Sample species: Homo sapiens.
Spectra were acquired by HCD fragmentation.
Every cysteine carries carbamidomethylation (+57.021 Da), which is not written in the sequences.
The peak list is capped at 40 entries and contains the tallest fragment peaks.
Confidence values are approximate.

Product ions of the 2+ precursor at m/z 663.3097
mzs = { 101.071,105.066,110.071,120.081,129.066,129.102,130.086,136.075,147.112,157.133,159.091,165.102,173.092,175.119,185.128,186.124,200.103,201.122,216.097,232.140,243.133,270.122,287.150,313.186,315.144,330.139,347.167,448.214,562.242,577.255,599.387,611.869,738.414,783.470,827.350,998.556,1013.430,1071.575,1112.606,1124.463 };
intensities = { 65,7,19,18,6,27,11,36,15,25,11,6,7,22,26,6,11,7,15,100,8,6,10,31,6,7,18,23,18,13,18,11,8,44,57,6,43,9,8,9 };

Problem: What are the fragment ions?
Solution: [(175.119, "y1 +R"), (232.140, "y2 +G"), (347.167, "y3 +N[Deamidated]"), (448.214, "y4 +T"), (577.255, "y5 +E"), (827.350, "y7 +YS"), (1013.430, "y8 +W"), (185.128, "b2 +LA"), (313.186, "b3 +Q"), (330.139, "y3-NH3"), (1124.463, "y9-NH3"), (562.242, "y9-H2O²⁺"), (157.133, "a2"), (200.103, "internal AQ"), (287.150, "internal QW-CO"), (315.144, "internal QW"), (101.071, "imm(Q)"), (136.075, "imm(Y)"), (159.091, "imm(W)")]

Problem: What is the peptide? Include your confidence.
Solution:
#1 LAQWYSETN[Deamidated]GR	firm

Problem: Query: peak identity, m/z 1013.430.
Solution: The identity of the m/z 1013.430 peak is y8: the last 8 residues (WYSETNGR), charge 1+.

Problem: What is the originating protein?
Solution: NEDD8-activating enzyme E1 regulatory subunit (NAE1, Q13564), residues 222 to 232.

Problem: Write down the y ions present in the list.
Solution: y1, y2, y3, y4, y5, y7 and y8.